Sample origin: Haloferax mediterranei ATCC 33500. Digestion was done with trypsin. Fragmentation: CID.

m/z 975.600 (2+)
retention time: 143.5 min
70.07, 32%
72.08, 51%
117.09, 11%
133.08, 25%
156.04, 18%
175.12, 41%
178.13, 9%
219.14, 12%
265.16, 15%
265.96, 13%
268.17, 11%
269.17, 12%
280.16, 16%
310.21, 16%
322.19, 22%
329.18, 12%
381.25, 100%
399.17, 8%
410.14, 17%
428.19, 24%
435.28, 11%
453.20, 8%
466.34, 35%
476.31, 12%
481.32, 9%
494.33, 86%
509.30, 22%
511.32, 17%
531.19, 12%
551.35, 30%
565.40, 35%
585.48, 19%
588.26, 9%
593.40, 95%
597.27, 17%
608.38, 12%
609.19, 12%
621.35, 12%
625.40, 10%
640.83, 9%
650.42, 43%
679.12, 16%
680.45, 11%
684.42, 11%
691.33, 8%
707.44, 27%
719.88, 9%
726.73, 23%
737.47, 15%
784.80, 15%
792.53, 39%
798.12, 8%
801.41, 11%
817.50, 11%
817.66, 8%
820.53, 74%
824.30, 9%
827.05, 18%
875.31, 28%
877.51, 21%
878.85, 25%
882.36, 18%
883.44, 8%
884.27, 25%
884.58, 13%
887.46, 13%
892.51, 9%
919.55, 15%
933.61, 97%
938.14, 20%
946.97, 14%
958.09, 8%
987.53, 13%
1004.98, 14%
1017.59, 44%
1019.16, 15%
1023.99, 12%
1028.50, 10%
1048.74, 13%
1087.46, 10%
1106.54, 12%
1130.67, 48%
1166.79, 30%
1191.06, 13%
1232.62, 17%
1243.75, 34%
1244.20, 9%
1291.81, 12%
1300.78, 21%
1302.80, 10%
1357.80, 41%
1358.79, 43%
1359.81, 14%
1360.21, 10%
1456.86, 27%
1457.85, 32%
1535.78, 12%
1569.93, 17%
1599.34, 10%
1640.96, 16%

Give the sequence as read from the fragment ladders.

Precursor at m/z 975.600 and 2+, hence neutral mass 1949.185 Da.

y series (read from the C-terminus; start 19.018, water plus a proton):
y1 175.12: +156.10 = R
y2 322.19: +147.07 = F
y3 435.28: +113.09 = L/I
y4 621.35: +186.07 = W
y(n) 1017.59: +396.24 = an open gap
y(n) 1130.67: +113.08 = L/I
y(n) 1243.75: +113.08 = L/I
y(n) 1300.78: +57.03 = G
y(n) 1357.80: +57.02 = G
y(n) 1456.86: +99.06 = V
y(n) 1569.93: +113.07 = L/I
y(n) 1640.96: +71.03 = A
Final y -> MH+: 309.23 = an open gap

Reading from the N-terminal end, the b series starts at a proton (1.007):
b(n) 310.21: +309.20 = an open gap
b(n) 381.25: +71.04 = A
b(n) 494.33: +113.08 = L/I
b(n) 593.40: +99.07 = V
b(n) 650.42: +57.02 = G
b(n) 707.44: +57.02 = G
b(n) 820.53: +113.09 = L/I
b(n) 933.61: +113.08 = L/I

From these steps alone: <309.20>ALVGGLL<396.24>WLFR. Each L may be isoleucine.

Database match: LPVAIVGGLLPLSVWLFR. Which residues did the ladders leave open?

- LPV: calculated 309.205, observed 309.20
- PLSV: calculated 396.237, observed 396.24
Its calculated mass is 1949.187 Da, and the precursor gives 1949.185.

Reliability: confident
Ions assigned:
| m/z | ion |
|---|---|
| 70.07 | imm P |
| 72.08 | imm V |
| 175.12 | y1 |
| 268.17 | int. PVA |
| 310.21 | b3 |
| 322.19 | y2 |
| 381.25 | b4 |
| 435.28 | y3 |
| 466.34 | a5 |
| 494.33 | b5 |
| 565.40 | a6 |
| 593.40 | b6 |
| 621.35 | y4 |
| 650.42 | b7 |
| 707.44 | b8 |
| 792.53 | a9 |
| 820.53 | b9 |
| 933.61 | b10 |
| 1017.59 | y8 |
| 1130.67 | y9 |
| 1243.75 | y10 |
| 1300.78 | y11 |
| 1357.80 | y12 |
| 1456.86 | y13 |
| 1569.93 | y14 |
| 1640.96 | y15 |